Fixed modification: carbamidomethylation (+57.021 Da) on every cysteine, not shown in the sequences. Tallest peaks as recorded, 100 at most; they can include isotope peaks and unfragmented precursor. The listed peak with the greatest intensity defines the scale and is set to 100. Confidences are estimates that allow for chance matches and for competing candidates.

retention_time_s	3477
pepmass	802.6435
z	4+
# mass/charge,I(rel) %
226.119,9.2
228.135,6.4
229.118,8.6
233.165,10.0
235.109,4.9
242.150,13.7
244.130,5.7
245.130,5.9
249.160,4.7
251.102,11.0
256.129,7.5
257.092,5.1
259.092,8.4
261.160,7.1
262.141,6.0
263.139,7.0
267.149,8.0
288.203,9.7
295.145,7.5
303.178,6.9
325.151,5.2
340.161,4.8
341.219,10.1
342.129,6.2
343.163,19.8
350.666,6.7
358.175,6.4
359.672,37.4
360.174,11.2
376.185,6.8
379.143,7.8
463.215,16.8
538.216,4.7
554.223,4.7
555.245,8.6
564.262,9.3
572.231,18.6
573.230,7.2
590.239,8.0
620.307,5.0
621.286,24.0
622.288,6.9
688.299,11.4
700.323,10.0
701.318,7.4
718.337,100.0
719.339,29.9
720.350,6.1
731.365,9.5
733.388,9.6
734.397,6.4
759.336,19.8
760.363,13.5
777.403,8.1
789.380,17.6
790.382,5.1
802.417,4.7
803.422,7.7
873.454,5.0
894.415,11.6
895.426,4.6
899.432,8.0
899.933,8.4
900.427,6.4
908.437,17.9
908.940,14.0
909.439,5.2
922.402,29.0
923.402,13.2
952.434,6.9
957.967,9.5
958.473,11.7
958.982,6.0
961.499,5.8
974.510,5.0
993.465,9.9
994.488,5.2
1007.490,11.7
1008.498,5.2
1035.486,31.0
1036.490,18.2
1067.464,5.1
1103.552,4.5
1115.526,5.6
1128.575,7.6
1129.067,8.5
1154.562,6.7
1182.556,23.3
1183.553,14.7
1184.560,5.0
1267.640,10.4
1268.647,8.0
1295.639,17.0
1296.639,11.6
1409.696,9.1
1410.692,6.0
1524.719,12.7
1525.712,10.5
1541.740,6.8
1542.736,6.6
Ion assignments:
262.141 → y2
376.185 → y3
463.215 → y4
564.262 → y5
621.286 → y6
718.337 → y7
359.672 → y7(2+)
789.380 → y8
952.434 → y9
1067.464 → y10
688.299 → b6
759.336 → b7
922.402 → b8
1035.486 → b9
1182.556 → b10
1295.639 → b11
1409.696 → b12
1524.719 → b13
908.437 → b15(2+)
957.967 → b16(2+)
1128.575 → b19(2+)
244.130 → y2-18
358.175 → y3-18
700.323 → y7-18
350.666 → y7-18(2+)
899.432 → b15-18(2+)
303.178 → a3
1007.490 → a9
1154.562 → a10
1267.640 → a11
226.119 → int APG
228.135 → int IN
229.118 → int LD
233.165 → int LF-28
235.109 → int AY
256.129 → int PGT
261.160 → int LF
263.139 → int YV
343.163 → int IND
572.231 → int PGTSND
360.174 → y7(2+) 13C
573.230 → int PGTSND 13C
622.288 → y6 13C
719.339 → y7 13C
790.382 → y8 13C
899.933 → b15-18(2+) 13C
908.940 → b15(2+) 13C
909.439 → b15(2+) 13C2
923.402 → b8 13C
958.473 → b16(2+) 13C
958.982 → b16(2+) 13C2
1008.498 → a9 13C
1036.490 → b9 13C
1183.553 → b10 13C
1184.560 → b10 13C2
1268.647 → a11 13C
1296.639 → b11 13C
1410.692 → b12 13C
1525.712 → b13 13C
Candidate: SSRNNEAYLFINDKYVLLDYAPGTSNDK [firm]
Mods: none
Precursor mass error: -2.2 ppm
Intensity explained: 73%
Backbone bonds with an ion: 19 of 27
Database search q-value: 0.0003
Observed mass: 3206.545 Da
Order not fixed by the main ion series: S1-E6, K14-Y15, D27-K28

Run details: Proteolysis: trypsin. These are HCD spectra.